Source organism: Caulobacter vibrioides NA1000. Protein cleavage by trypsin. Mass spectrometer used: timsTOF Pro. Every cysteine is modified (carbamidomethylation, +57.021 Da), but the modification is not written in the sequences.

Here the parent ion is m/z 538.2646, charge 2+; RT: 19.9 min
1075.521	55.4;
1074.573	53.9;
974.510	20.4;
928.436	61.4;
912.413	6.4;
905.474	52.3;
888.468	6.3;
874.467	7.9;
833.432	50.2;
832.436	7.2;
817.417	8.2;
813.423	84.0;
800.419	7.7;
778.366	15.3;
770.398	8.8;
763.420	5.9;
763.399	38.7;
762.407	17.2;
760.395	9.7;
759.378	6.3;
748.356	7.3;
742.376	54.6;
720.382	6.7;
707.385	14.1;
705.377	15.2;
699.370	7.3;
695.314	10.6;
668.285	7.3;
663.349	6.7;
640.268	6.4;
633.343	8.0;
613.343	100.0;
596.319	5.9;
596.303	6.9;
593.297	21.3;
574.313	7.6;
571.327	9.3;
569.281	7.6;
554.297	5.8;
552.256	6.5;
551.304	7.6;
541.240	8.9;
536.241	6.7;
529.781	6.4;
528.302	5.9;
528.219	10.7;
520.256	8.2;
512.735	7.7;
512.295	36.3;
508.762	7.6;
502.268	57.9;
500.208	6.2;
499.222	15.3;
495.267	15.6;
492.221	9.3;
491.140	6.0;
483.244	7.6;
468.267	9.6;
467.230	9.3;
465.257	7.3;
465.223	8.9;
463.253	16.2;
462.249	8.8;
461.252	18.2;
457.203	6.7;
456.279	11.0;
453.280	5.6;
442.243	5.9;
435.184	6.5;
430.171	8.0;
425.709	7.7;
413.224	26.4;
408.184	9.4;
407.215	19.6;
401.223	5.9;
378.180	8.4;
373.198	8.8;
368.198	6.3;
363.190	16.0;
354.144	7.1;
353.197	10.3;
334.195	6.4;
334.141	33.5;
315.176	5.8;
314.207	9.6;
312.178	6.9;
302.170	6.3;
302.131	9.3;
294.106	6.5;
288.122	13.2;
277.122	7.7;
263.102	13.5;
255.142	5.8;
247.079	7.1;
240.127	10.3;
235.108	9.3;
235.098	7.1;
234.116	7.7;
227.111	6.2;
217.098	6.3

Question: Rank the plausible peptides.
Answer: FDAETVTHR, probability 99%

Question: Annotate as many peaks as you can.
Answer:
235.108,a(2)+
263.102,b(2)+
302.170,int. TVT
312.178,y(2)+
334.141,b(3)+
407.215,y(7)++
413.224,y(3)+
495.267,y(4)-NH3+
512.295,y(4)+
596.319,y(5)-NH3+
613.343,y(5)+
742.376,y(6)+
813.423,y(7)+
1075.521,prec+

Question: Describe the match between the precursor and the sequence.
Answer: Against the calculated m/z of 538.2620, the error is +4.9 ppm.

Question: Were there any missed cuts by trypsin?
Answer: Missed cleavages: none.

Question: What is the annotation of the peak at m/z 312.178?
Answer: At m/z 312.178 the ion is y(2)+, which denotes the last 2 residues (HR), charge 1+.